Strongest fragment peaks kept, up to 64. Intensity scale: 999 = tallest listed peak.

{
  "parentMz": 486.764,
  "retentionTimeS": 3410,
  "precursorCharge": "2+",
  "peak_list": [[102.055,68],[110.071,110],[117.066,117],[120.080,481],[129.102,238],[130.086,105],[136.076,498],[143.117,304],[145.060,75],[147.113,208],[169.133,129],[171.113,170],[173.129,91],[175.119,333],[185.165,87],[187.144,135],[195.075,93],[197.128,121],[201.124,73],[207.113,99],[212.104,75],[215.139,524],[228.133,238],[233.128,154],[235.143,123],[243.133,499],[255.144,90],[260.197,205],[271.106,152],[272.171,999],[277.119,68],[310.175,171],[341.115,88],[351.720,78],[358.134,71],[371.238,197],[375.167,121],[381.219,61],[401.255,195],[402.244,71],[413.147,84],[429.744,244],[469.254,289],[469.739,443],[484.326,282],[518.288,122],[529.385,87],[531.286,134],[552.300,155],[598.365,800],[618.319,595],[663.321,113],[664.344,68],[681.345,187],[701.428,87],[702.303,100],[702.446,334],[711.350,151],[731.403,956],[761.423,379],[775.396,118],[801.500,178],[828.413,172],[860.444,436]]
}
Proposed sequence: NPYNLVPR
Assignment confidence: 0.99
Modifications: none
Calculated monoisotopic mass: 971.5189 Da
Backbone bonds with an ion: 7 of 7
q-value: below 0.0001
Fragment annotation: imm Y at 136.076, y1 at 175.119, b2-NH3 at 195.075, b2 at 212.104, y2-NH3 at 255.144, y2 at 272.171, b3-NH3 at 358.134, y3 at 371.238, b3 at 375.167, y6++ at 381.219, y7++ at 429.744, y4 at 484.326, y5 at 598.365, y6 at 761.423

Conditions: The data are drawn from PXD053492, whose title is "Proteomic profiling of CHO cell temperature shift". Species sampled: Cricetulus griseus. The study asks how lowering culture temperature changes the proteome of a monoclonal antibody-producing CHO-K1 cell line. Shake-flask cultures were grown at 37 °C, and after 48 h some flasks were shifted to 31 °C while the others stayed at 37 °C. Cells were sampled for label-free LC-MS/MS proteomics. The sample: strain: CHO-K1 (monoclonal antibody producing); material: cells; medium: SFM-II; treatment: temperature shift to 31 °C. Proteolysis: trypsin. Peptides were fragmented with HCD and the spectra were recorded on Orbitrap Eclipse.